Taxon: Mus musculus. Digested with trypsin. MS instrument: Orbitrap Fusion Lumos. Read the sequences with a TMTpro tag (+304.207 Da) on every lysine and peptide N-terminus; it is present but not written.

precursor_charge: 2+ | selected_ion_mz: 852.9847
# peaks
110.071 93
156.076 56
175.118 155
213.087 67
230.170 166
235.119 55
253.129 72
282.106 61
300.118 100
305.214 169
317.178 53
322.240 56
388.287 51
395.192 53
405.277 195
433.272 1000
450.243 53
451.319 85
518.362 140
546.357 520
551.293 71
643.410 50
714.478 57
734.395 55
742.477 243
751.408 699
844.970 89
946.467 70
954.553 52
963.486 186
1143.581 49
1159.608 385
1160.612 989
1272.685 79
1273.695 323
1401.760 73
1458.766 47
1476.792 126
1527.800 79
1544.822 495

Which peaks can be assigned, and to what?
- y1 +R, 175.118
- y4 +GFA, 450.243
- y5 +T, 551.293
- y7 +SI, 751.408
- y9 +PD, 963.486
- y11 +PV, 1159.608
- y12 +L, 1272.685
- b1 +Q, 433.272
- b2 +L, 546.357
- b3 +P, 643.410
- b4 +V, 742.477
- b6 +PD, 954.553
- y9-NH3, 946.467
- a1, 405.277
- a2, 518.362
- a4, 714.478
- PD internal, 213.087
- PDS-H2O internal, 282.106
- PDS internal, 300.118
- cleaved tag, 305.214

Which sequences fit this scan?
QLPVPDSITGFAR
Reliability: firm
Runners-up: none

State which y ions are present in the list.
y1, y4, y5, y7, y9, y11 and y12.